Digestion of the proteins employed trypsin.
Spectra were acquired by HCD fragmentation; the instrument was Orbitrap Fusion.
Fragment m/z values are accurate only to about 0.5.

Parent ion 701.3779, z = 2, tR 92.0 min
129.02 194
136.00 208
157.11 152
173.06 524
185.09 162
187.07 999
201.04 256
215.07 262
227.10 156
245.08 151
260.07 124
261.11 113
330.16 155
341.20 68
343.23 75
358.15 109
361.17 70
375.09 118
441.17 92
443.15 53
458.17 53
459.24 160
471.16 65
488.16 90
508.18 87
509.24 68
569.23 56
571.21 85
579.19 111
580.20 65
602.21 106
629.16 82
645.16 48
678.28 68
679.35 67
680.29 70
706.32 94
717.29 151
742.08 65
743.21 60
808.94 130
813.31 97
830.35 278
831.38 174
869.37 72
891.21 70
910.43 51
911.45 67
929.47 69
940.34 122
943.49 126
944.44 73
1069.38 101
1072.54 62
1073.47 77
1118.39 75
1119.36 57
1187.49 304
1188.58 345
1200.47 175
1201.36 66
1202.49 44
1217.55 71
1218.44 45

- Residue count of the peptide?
  The peptide is 12 residues long.

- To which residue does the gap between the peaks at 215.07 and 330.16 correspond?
  A difference of 115.09 is observed; it matches aspartate (D), residue mass 115.03.

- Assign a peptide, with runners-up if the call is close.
  TIDEIIDNIDLK
Match confidence: 99%

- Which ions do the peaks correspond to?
  y1-H2O 129.02
a2 187.07
b2 215.07
y2 260.07
b3 330.16
y3-NH3 358.15
y3 375.09
b4-H2O 441.17
b4 459.24
y4-NH3 471.16
y4 488.16
y5 602.21
y6 717.29
y7-NH3 813.31
y7 830.35
y7 M+1 831.38
y8 943.49
y8 M+1 944.44
y9 1072.54
y10 1187.49

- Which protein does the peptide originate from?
  Flap endonuclease 1-A (fen1-a, P70040), residues 255 to 266.